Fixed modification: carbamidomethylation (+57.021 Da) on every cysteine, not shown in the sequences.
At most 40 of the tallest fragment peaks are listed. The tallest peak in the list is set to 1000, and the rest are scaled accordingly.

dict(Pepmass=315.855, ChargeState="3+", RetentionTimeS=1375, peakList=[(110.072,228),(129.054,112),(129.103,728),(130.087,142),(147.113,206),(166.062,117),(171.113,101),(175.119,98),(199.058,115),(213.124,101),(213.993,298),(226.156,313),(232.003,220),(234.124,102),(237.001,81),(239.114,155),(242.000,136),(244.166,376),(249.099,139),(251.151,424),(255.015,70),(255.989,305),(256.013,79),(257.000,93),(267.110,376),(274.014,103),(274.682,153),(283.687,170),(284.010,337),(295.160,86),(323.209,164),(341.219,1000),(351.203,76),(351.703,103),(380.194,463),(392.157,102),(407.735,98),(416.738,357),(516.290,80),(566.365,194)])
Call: IHEPKPPK (very high, 99%)
Modifications: none | Molecular formula: C44H72N12O11 | Monoisotopic mass: 944.5444 Da | Share of listed intensity explained: 67% | Bonds covered: 6 of 7 | Organism: Homo sapiens | Neutral mass: 944.543 Da
Annotation: 341.22 is y3 | 129.10 is y1-H2O | 380.19 is b3 | 251.15 is b2 | 244.17 is y2 | 267.11 is int HE | 416.74 is y7²⁺ | 226.16 is y2-H2O | 110.07 is imm(H) | 147.11 is y1 | 566.37 is y5 | 283.69 is y5²⁺ | 323.21 is y3-H2O | 239.11 is int HE-CO | 130.09 is y1-NH3 | 249.10 is int HE-H2O | 351.70 is b6²⁺ | 171.11 is y3²⁺ | 407.74 is y7-H2O²⁺

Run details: The origin of the sample is Homo sapiens. For these spectra the fragmentation method was HCD.